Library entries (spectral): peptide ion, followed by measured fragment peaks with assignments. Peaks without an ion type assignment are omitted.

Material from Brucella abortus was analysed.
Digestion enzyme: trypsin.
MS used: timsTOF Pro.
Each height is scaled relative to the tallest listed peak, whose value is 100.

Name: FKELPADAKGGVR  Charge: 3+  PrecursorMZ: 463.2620
276.169	2	b2+
284.122	9	int(PAD)
285.668	2	y6-NH3++
294.186	4	y6++
314.179	2	y3-NH3+
334.695	2	b6-H2O++
351.695	3	y7++
355.163	10	int(PADA)
371.205	4	y4-NH3+
388.231	25	y4+
405.211	3	b3+
426.737	3	y9-H2O++
483.255	3	int(PADAK)
516.326	16	y5+
547.803	2	y11-H2O++
548.299	4	y11-NH3++
557.799	3	b11++
587.363	20	y6+
620.862	3	y12++
702.389	13	y7+
755.416	3	y8-H2O+
756.395	4	y8-NH3+
773.426	20	y8+
801.409	4	b7+
852.457	3	y9-H2O+
870.479	100	y9+
983.567	18	y10+
ID confidence: 99%